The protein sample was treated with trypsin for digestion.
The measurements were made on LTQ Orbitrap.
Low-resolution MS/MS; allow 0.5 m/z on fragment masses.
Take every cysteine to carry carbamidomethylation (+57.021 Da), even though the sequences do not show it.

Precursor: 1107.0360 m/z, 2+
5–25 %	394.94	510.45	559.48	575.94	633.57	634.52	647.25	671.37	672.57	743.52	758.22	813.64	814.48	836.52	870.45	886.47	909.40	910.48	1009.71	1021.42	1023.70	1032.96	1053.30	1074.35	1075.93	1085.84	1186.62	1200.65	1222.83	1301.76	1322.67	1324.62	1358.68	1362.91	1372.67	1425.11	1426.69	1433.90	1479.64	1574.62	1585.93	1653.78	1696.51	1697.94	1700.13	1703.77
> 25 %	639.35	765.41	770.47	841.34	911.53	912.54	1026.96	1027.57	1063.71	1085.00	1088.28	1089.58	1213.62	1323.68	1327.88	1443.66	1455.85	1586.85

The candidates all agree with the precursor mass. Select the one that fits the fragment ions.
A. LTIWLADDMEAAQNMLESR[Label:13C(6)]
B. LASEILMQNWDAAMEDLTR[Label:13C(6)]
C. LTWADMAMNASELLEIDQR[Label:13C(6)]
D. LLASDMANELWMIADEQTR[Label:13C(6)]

Candidate B. Matched b and y ions stand at 6 for A, 20 for B, 4 for C and 1 for D.

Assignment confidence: 0.99
Peak identities: y11 1327.88, y6 770.47, y9 1027.57, y10 1213.62, b13 1443.66, y12 1455.85, y13 1586.85, y7 841.34, y5 639.35, b12 1372.67, b10 1186.62, b8 886.47, y4 510.45, b11 1301.76, b13-NH3 1426.69, b15 1703.77, b14 1574.62